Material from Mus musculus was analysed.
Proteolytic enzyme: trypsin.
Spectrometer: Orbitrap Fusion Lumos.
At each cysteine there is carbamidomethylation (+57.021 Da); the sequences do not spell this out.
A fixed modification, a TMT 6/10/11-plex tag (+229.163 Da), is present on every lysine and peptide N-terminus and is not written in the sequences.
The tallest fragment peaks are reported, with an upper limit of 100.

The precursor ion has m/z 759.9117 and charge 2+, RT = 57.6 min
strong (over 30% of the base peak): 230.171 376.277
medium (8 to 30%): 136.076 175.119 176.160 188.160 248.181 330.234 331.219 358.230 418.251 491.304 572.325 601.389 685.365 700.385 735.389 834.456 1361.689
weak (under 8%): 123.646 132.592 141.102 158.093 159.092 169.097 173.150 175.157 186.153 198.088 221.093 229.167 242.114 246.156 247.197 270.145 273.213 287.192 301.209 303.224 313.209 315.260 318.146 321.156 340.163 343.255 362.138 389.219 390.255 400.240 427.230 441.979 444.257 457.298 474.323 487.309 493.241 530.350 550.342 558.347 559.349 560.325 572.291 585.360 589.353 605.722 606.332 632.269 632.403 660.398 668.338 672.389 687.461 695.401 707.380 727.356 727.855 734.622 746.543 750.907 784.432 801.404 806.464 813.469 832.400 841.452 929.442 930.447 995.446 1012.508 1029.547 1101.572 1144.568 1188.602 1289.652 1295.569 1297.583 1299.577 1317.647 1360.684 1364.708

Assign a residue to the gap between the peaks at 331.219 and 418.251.
The peaks are 87.032 apart, matching serine (S) with residue mass 87.032.

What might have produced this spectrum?
TSPYGVPGSPATR 0.99

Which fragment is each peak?
136.076: imm. Y, 158.093: y1-NH3, 175.119: y1, 230.171: cleaved tag, 242.114: internal-PGS, 270.145: internal-PAT, 303.224: a1, 318.146: internal-PYG, 331.219: b1, 390.255: a2, 400.240: b2-H2O, 418.251: b2, 427.230: y4-NH3, 444.257: y4, 487.309: a3, 668.338: y7-NH3, 685.365: y7, 735.389: b5, 750.907: parent-H2O^2, 784.432: y8, 806.464: a6, 834.456: b6, 841.452: y9, 1101.572: y11, 1188.602: y12